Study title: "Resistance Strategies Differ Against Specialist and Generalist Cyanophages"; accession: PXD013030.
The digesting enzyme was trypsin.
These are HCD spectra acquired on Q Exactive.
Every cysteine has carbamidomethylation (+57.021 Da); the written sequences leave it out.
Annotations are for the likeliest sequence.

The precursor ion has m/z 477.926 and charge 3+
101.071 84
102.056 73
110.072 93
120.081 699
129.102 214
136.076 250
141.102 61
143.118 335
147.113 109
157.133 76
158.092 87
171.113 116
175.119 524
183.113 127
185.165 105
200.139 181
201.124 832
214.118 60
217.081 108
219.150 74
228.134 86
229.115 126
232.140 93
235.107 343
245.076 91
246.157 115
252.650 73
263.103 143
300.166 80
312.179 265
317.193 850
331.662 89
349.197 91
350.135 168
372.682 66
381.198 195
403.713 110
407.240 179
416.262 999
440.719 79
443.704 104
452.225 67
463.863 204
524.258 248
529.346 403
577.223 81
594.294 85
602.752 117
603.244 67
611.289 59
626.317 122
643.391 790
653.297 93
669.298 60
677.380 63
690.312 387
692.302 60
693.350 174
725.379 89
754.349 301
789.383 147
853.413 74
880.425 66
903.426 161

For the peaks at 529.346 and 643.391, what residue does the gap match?
Measured gap 114.045 versus residue mass 114.043: a match to asparagine (N).

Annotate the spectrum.
- 175.119: y1+ +R
- 246.157: y2+ +A
- 317.193: y3+ +A
- 416.262: y4+ +V
- 529.346: y5+ +L
- 643.391: y6+ +N
- 577.223: b5+
- 690.312: b6+ +L
- 789.383: b7+ +V
- 903.426: b8+ +N
- 158.092: y1-NH3+
- 300.166: y3-NH3+
- 626.317: b6-CH4SO+
- 725.379: b7-CH4SO+
- 443.704: b8-NH3++

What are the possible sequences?
#1 M[Oxidation]N[Deamidated]KADLVNLVAAR | 95%

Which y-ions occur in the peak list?
y1, y2, y3, y4, y5 and y6.

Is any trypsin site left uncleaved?
No cut occurred after K3, so the count is 1.

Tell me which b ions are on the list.
b5, b6, b7 and b8.

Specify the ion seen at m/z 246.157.
For m/z 246.157, the assignment is y2+: the last 2 residues (AR), charge 1+.